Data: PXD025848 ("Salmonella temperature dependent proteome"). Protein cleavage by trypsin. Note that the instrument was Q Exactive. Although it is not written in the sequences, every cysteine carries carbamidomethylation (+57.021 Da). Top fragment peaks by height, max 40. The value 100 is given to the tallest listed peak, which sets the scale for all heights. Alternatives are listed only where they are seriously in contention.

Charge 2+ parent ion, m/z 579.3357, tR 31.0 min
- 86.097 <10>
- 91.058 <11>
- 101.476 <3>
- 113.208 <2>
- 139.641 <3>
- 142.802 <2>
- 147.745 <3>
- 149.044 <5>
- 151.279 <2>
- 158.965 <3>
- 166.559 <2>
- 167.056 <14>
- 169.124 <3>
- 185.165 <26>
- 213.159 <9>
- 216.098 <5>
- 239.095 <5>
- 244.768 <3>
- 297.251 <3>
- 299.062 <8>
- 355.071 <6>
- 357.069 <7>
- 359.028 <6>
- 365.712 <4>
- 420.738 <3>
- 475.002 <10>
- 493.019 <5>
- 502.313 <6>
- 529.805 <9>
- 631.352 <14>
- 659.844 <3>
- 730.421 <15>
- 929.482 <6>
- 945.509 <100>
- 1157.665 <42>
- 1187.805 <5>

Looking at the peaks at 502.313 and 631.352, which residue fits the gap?
Gap 129.039: glutamate (E), residue mass 129.043.

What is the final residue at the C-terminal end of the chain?
Lysine, K.

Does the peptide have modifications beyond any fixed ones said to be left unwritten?
The answer is no.

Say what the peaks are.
{"y8": 945.509, "prec": 1157.665, "a2": 185.165, "y6": 730.421, "y5": 631.352, "Imm-L/I": 86.097, "b2": 213.159, "y9^2+": 529.805, "y4": 502.313, "internal-SQ": 216.098, "y6^2+": 365.712, "y7-18^2+": 420.738}

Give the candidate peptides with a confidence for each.
VISQVEAQRK - 99%